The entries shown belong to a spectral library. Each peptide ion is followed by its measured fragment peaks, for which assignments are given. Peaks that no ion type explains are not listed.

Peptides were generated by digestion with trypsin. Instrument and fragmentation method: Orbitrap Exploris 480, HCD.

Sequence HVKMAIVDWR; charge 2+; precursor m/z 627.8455
110.07	341	Imm-H
175.12	39	y(1)
209.14	725	a(2)
228.17	22	VK internal
237.14	718	b(2)
344.17	22	y(2)-NH3
361.20	922	y(2)
365.23	28	b(3)
476.23	20	y(3)
478.26	65	b(4)-H2O
496.27	29	b(4)
509.78	35	y(8)^2
559.32	29	y(9)^2
567.31	33	b(5)
575.30	49	y(4)
619.34	24	p-NH3^2
652.40	21	a(6)
680.40	45	b(6)
688.38	58	y(5)
759.42	183	y(6)
779.47	36	b(7)
876.48	21	b(8)-H2O
890.46	353	y(7)
894.49	197	b(8)
1001.53	20	y(8)-NH3
1018.56	999	y(8)
1117.62	144	y(9)
Probability correct: 0.99

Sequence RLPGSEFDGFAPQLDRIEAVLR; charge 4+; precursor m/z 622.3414
102.06	116	Imm-E
120.08	655	Imm-F
175.12	77	y(1)
270.19	130	b(2)
320.13	55	FDG internal
437.26	134	y(11)^3
493.29	57	b(5)-H2O
511.30	66	b(5)
542.83	108	y(9)^2
606.86	100	y(10)^2
640.34	475	b(6)
646.37	65	y(11)-H2O^2
655.39	999	y(11)^2
690.90	335	y(12)^2
764.44	137	y(13)^2
787.40	68	b(7)
792.95	430	y(14)^2
850.46	324	y(15)^2
923.99	92	y(16)^2
959.46	188	b(9)
1106.53	66	b(10)
Probability correct: 0.99

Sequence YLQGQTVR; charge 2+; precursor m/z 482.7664
101.07	125	Imm-Q
136.08	693	Imm-Y
175.12	93	y(1)
186.09	14	QG internal
242.15	27	LQ internal
249.16	566	a(2)
257.16	12	y(2)-NH3
274.19	43	y(2)
277.16	99	b(2)
335.69	149	y(6)-H2O^2
344.69	26	y(6)^2
358.21	12	y(3)-NH3
375.24	57	y(3)
401.24	15	y(7)^2
405.22	16	b(3)
486.27	16	y(4)-NH3
503.30	39	y(4)
543.29	11	y(5)-NH3
560.32	522	y(5)
670.37	51	y(6)-H2O
671.35	182	y(6)-NH3
688.38	999	y(6)
784.43	16	y(7)-NH3
801.46	155	y(7)
Probability correct: 0.99